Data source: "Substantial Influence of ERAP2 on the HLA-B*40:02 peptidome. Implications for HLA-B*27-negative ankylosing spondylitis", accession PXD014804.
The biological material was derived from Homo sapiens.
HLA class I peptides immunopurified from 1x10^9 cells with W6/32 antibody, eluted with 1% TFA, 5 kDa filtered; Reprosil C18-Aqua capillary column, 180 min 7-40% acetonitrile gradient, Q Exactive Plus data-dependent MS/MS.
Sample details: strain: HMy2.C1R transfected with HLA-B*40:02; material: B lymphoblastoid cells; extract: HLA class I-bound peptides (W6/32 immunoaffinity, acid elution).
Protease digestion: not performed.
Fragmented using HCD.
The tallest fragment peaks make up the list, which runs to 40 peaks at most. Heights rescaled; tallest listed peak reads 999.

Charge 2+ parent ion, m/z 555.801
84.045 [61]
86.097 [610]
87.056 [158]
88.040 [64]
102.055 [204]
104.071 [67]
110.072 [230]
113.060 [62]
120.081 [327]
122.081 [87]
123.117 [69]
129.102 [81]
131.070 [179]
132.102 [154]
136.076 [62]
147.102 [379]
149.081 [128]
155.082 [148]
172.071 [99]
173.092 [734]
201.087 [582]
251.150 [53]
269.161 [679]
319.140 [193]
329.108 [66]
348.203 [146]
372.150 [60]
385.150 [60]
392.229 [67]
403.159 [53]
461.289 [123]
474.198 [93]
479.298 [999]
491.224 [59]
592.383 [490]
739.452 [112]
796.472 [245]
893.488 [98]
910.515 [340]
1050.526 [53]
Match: AENGFLPIHL
Assignment confidence: 0.99
Modifications: none
Molecular formula: C52H79N13O14
Calculated monoisotopic mass: 1109.5869 Da
Matched intensity: 79%
Bonds covered: 7 of 9
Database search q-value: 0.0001
Protein's organism: Homo sapiens
Neutral mass: 1109.587 Da
Ion assignments:
479.298 y4
173.092 a2
269.161 y2
86.097 Imm-L/I
201.087 b2
592.383 y5
910.515 y8
120.081 Imm-F
796.472 y7
110.072 Imm-H
102.055 Imm-E
319.140 internal NGF
87.056 Imm-N
132.102 y1
348.203 internal PIH
461.289 y4-H2O
739.452 y6
172.071 internal NG
893.488 y8-NH3
84.045 Imm-E-H2O
372.150 b4
251.150 y2-H2O